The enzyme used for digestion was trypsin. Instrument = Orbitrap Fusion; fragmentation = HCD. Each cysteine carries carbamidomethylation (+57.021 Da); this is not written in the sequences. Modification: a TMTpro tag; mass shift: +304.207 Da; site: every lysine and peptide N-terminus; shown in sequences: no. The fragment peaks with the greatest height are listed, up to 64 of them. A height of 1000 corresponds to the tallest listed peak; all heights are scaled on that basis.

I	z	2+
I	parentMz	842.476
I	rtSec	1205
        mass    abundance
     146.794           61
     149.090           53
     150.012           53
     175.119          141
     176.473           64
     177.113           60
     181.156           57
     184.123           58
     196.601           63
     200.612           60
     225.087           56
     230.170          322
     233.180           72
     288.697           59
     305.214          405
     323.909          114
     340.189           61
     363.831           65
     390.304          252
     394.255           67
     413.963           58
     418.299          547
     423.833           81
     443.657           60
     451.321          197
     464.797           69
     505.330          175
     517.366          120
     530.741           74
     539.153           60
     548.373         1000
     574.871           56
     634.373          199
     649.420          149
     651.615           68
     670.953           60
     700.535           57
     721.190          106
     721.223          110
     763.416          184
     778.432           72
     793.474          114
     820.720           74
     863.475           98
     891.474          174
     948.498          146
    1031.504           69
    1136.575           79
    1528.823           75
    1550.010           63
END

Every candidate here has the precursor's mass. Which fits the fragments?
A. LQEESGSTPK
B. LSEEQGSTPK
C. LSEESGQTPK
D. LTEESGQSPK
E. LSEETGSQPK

Answer: B, LSEEQGSTPK. Matched b and y fragment ions: 8 for A, 11 for B, 8 for C, 4 for D and 7 for E.

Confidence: firm, 99%
Identified fragments: 451.321 = y1+, 548.373 = y2+, 649.420 = y3+, 793.474 = y5+, 418.299 = b1+, 505.330 = b2+, 634.373 = b3+, 763.416 = b4+, 891.474 = b5+, 948.498 = b6+, 1136.575 = b8+, 390.304 = a1+, 863.475 = a5+, 305.214 = tag ion